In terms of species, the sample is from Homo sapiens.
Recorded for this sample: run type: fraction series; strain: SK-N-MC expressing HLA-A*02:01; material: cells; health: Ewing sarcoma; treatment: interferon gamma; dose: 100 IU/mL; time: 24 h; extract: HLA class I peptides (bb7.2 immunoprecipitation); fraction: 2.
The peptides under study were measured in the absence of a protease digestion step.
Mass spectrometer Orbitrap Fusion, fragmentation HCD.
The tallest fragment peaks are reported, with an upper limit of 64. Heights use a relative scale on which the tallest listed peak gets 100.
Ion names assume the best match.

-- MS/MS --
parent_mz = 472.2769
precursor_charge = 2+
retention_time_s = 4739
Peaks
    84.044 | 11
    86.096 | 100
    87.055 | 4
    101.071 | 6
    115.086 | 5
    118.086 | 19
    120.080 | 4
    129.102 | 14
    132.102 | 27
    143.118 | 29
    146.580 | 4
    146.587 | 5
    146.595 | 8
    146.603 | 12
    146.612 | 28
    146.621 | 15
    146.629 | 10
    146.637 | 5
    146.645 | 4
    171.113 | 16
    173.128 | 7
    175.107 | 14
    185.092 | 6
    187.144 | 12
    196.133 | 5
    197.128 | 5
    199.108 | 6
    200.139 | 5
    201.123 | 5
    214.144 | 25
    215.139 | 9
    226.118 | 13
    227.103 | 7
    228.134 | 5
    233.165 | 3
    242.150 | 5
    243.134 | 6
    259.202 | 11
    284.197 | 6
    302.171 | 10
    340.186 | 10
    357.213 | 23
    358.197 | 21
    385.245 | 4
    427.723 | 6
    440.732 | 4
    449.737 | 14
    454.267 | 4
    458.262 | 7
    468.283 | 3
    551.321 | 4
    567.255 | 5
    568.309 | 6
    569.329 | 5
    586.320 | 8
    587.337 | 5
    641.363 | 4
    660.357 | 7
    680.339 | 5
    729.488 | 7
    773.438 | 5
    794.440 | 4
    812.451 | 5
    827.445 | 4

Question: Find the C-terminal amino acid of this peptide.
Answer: Leucine or isoleucine, symbol L/I.

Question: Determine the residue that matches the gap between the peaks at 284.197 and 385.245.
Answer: Gap: 101.048 | Match: threonine (T) | Residue mass: 101.048

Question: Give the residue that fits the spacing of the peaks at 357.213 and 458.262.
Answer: With a residue mass of 101.048, threonine (T) matches the gap of 101.049.

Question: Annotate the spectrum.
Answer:
y1	132.102
y3	357.213
y4	458.262
y6	660.357
y7	773.438
b2	171.113
b3	284.197
b4	385.245
b6	587.337
b8	812.451
y2-H2O	242.150
y2-NH3	243.134
y3-NH3	340.186
b5-H2O	468.283
b6-H2O	569.329
b8-H2O	794.440
a2	143.118
immonium Q-NH3	84.044
immonium L/I	86.096
immonium Q	101.071

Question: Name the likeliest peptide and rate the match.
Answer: GLLTTTPQI
Match probability: 99%